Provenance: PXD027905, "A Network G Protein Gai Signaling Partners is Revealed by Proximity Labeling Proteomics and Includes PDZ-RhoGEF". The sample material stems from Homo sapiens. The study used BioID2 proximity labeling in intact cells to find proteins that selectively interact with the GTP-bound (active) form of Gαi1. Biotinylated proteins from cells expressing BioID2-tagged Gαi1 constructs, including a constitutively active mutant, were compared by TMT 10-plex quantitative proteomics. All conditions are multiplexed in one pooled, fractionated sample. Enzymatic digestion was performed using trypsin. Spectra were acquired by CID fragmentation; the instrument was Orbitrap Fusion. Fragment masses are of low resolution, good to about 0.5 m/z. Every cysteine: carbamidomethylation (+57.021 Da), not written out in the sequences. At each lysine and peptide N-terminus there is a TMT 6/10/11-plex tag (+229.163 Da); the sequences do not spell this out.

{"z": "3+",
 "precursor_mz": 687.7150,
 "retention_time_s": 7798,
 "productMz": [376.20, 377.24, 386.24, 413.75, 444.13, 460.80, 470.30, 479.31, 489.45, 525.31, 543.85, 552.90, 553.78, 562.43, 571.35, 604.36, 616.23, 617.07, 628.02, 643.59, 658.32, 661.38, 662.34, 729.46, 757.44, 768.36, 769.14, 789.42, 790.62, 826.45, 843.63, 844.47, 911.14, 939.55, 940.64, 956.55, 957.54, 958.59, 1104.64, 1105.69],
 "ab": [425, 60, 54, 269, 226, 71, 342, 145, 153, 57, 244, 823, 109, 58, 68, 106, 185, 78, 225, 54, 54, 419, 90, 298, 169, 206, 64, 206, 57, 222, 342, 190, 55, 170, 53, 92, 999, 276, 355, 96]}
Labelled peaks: 376.20: y1 +K; 489.45: y2 +L; 604.36: y3 +D; 661.38: y4 +G; 789.42: y5 +Q; 460.80: y6 2+ +M; 1104.64: y8 +PS; 552.90: y8 2+; 658.32: b4; 757.44: b5 +V; 957.54: b7 +SL; 479.31: b7 2+; 571.35: b9 2+ +PS; 843.63: b14 2+; 543.85: y8-H2O 2+; 826.45: b6-H2O; 939.55: b7-H2O; 470.30: b7-H2O 2+; 562.43: b9-H2O 2+; 628.02: b10-H2O 2+; 729.46: b12 2+ or a5; 377.24: y1 13C; 662.34: y4 13C; 790.62: y5 13C; 940.64: b7-H2O 13C; 958.59: b7 13C; 1105.69: y8 13C
Proposed sequence: VEAEVSLPSMQGDLK
Assignment confidence: probable, 85%
Close rivals: VEADLSLPSMQGDLK [outside chance, 10%]
Different peptides fit this precursor.
PTMs: only the fixed ones
Molecular formula: C84[13C]8H155N19[15N]2O29S
Theoretical neutral mass: 2060.1229 Da
Error: +0.1 ppm
Bonds covered: 9 of 14
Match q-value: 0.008
Source protein: Protein AHNAK2 (AHNAK2, Q8IVF2)
Order not fixed by the main ion series: V1-E4, S6-L7, P8-S9